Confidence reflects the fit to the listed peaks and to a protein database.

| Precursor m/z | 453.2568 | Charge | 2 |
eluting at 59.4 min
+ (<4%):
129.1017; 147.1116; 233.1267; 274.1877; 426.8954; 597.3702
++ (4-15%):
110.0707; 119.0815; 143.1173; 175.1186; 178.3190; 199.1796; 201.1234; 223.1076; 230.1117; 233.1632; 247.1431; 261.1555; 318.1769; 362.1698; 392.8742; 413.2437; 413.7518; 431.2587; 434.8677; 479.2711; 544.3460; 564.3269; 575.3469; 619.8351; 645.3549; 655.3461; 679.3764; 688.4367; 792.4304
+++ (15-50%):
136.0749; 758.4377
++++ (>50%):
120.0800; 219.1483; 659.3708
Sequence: FVDLLGGGK
Match probability: 0.99
Modifications: none
Elemental formula: C42H68N10O12
Monoisotopic mass: 904.5018 Da
Share of listed intensity explained: 64%
Cleavages seen: 7 of 8
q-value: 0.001
Measured neutral mass: 904.499 Da
Marked peaks: 120.0800 [immonium F] | 129.1017 [y1-18] | 147.1116 [y1] | 219.1483 [a2] | 247.1431 [b2] | 261.1555 [y3] | 318.1769 [y4] | 362.1698 [b3] | 431.2587 [y5] | 544.3460 [y6] | 645.3549 [b6] | 659.3708 [y7] | 758.4377 [y8]

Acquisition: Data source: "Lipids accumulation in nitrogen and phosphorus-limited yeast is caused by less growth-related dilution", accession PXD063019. Organisms in this study: Yarrowia lipolytica and Rhodotorula toruloides. The sample: strain: IFO0880; material: cells; method: label-free data-dependent acquisition, Orbitrap Fusion Lumos. The proteins had been digested by trypsin. Fragmented by HCD.